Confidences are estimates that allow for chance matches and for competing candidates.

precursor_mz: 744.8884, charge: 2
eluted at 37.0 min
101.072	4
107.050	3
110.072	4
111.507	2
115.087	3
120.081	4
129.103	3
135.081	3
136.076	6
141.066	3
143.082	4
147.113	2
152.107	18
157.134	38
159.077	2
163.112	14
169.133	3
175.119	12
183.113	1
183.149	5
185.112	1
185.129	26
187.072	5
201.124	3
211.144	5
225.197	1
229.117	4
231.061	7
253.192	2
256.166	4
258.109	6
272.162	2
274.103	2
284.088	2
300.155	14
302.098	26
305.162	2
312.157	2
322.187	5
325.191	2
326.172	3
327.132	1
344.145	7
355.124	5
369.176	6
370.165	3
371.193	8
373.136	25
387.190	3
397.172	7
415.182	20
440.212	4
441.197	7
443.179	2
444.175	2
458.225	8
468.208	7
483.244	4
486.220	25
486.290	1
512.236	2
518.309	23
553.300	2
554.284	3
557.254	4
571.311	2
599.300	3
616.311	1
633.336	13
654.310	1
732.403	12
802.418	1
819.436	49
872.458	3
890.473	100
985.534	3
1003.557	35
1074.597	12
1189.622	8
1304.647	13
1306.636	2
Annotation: y1 at 175.119 | y2 at 322.187 | y3 at 518.309 | y4 at 633.336 | y5 at 732.403 | y6 at 819.436 | y7 at 890.473 | y8 at 1003.557 | y9 at 1074.597 | y10 at 1189.622 | y11 at 1304.647 | b2 at 185.129 | b3 at 300.155 | b4 at 415.182 | b5 at 486.220 | b6 at 599.300 | y2-NH3 at 305.162 | y4-NH3 at 616.311 | y7-H2O at 872.458 | b4-H2O at 397.172 | b5-H2O at 468.208 | a2 at 157.134 | a3 at 272.162 | a4 at 387.190 | a5 at 458.225 | a6 at 571.311 | int AS-H2O at 141.066 | int AS at 159.077 | int DA at 187.072 | int LD-CO at 201.124 | int LD at 229.117 | int DD at 231.061 | int AIA at 256.166 | int DDA at 302.098 | int DK(+68.03) at 312.157 | int LDD at 344.145 | int DAIA at 371.193 | imm F at 120.081
Candidates:
  ALDDAIASVDK(+68.03)FR (confidence 99%)
Precursor error: +0.2 ppm; Explained intensity: 74%; Bond coverage: 11 of 12; Protein match: Flagellin (fliC, P04949); Organism: Escherichia coli; Neutral mass: 1487.762 Da; Stretches of unproven order: A1-L2

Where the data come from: Sample from Escherichia coli. Experimental condition: material: whole-cell protein; genotype: wild type; extract: crotonyl-lysine peptide enrichment. enzyme=trypsin. Fragmentation: HCD; instrument: Q Exactive.